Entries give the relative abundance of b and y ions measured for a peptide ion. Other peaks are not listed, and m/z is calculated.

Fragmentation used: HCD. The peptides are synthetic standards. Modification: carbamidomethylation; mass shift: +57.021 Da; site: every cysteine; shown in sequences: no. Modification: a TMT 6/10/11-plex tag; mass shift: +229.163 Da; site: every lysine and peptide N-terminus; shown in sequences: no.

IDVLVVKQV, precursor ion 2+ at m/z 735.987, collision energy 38
246.145   2 "y2+"; 343.254   100 "b1+"; 458.281   31 "b2+"; 507.350   3 "y7++"; 557.350   13 "b3+"; 603.403   15 "y3+"
613.418   15 "b7++"; 670.434   18 "b4+"; 677.447   13 "b8++"; 702.471   12 "y4+"; 769.502   18 "b5+"; 801.540   8 "y5+"
868.570   12 "b6+"; 914.624   9 "y6+"; 1013.692   8 "y7+"; 1128.719   9 "y8+"

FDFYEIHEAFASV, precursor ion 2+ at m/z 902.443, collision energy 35
205.118   4 "y2+"; 377.239   5 "b1+"; 492.266   20 "b2+"; 591.295   72 "b7++"; 639.334   15 "b3+"; 655.816   100 "b8++"
691.335   59 "b9++"; 760.362   2 "y7+"; 764.869   8 "b10++"; 800.388   3 "b11++"; 802.397   18 "b4+"; 931.440   98 "b5+"
1044.524   78 "b6+"; 1181.583   3 "b7+"; 1310.625   2 "b8+"

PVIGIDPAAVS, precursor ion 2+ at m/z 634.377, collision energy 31
205.118   20 "y2+"; 426.291   8 "b2+"; 444.245   5 "y5+"; 539.375   15 "b3+"; 596.397   8 "b4+"; 709.481   29 "b5+"
824.508   100 "b6+"; 992.598   15 "b8+"; 1063.635   41 "b9+"

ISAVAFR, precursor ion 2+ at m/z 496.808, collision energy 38
175.119   100 "y1+"; 322.187   8 "y2+"; 343.254   37 "b1+"; 393.224   6 "y3+"; 430.286   23 "b2+"; 492.293   5 "y4+"
501.323   63 "b3+"; 563.330   8 "y5+"; 600.392   85 "b4+"; 650.362   58 "y6+"; 671.429   93 "b5+"; 818.497   18 "b6+"

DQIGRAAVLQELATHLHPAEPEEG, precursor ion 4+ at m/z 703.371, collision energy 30
205.082   7 "y2+"; 334.124   2 "y3+"; 345.197   6 "b1+"; 431.177   39 "y4+"; 471.272   2 "b7++"; 520.806   6 "b8++"
577.348   12 "b9++"; 611.678   13 "b15+++"; 641.377   13 "b10++"; 649.372   16 "b16+++"; 695.059   51 "b17+++"; 705.899   38 "b11++"
727.409   6 "b18+++"; 728.310   5 "y7+"; 751.089   16 "b19+++"; 762.441   10 "b12++"; 794.103   100 "b20+++"; 797.959   11 "b13++"
826.454   6 "b21+++"; 848.483   16 "b14++"; 869.468   28 "b22+++"; 917.013   13 "b15++"; 973.555   16 "b16++"; 1042.084   5 "b17++"

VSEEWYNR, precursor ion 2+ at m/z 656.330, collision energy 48
175.119   91 "y1+"; 289.162   14 "y2+"; 329.239   50 "b1+"; 416.271   45 "b2+"; 452.225   14 "y3+"; 545.313   80 "b3+"
638.305   29 "y4+"; 674.356   100 "b4+"; 767.347   7 "y5+"; 860.435   10 "b5+"; 983.422   6 "y7+"

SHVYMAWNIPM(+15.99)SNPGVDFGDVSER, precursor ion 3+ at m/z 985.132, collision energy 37
175.119   29 "y1+"; 277.168   20 "b3++"; 304.162   5 "y2+"; 317.202   5 "b1+"; 358.700   78 "b4++"; 391.194   16 "y3+"
424.220   81 "b5++"; 454.261   54 "b2+"; 459.739   90 "b6++"; 490.262   68 "y4+"; 552.779   22 "b7++"; 553.330   74 "b3+"
589.278   15 "y11++"; 605.289   7 "y5+"; 609.800   59 "b8++"; 662.310   16 "y6+"; 666.342   11 "b9++"; 716.393   67 "b4+"
809.379   78 "y7+"; 811.859   7 "y15++"; 847.433   62 "b5+"; 918.471   100 "b6+"; 924.406   33 "y8+"; 925.423   13 "y17++"
1023.474   11 "y9+"; 1080.496   17 "y10+"; 1104.550   16 "b7+"; 1177.548   88 "y11+"; 1218.593   49 "b8+"; 1291.591   8 "y12+"
1331.677   21 "b9+"; 1378.623   16 "y13+"; 1622.712   5 "y15+"

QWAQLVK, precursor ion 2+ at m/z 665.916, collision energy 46
358.229   100 "b1+"; 376.276   49 "y1+"; 475.344   21 "y2+"; 544.308   35 "b2+"; 588.428   10 "y3+"; 615.345   31 "b3+"
743.404   28 "b4+"; 787.524   6 "y5+"; 856.488   5 "b5+"